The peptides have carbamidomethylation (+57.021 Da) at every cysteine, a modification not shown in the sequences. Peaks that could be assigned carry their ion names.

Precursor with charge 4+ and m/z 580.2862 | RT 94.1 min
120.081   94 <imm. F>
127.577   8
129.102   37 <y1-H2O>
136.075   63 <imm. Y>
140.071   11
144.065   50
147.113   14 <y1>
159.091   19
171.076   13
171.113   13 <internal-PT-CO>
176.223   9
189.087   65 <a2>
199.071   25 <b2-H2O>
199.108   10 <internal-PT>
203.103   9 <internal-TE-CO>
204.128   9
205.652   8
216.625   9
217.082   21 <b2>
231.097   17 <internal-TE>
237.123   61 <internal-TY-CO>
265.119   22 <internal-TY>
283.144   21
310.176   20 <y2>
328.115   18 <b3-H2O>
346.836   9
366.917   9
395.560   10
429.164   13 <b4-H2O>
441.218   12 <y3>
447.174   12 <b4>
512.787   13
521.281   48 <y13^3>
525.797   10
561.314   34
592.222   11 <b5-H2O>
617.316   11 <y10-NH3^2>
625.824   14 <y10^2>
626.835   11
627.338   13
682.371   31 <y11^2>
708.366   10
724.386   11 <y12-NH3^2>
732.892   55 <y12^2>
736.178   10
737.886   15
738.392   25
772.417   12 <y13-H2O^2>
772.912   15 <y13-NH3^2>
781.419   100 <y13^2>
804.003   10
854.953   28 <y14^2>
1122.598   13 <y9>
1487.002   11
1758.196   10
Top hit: DTETYFPTIQLRFGHAMYK (prob. 0.99)
PTMs: none
Monoisotopic mass: 2317.1201 Da
Mass error: -1.9 ppm
Intensity explained: 71%
Protein: Uncharacterized protein LOC113503217 isoform X1 (LOC113503217, A0A7E5WJJ8)
Location: 1080-1098
Protein's organism: Trichoplusia ni
Precursor neutral mass: 2317.116 Da

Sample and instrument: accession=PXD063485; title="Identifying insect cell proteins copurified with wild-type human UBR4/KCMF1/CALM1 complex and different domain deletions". The sample was sourced from Trichoplusia ni. Sample details: strain: High Five cells; material: purified recombinant human UBR4/KCMF1/CALM1 complex with copurified insect proteins; extract: HisTrap affinity and size-exclusion purification. The protein sample was treated with trypsin for digestion. The instrument in this experiment was Orbitrap Exploris 480; ions were fragmented by HCD.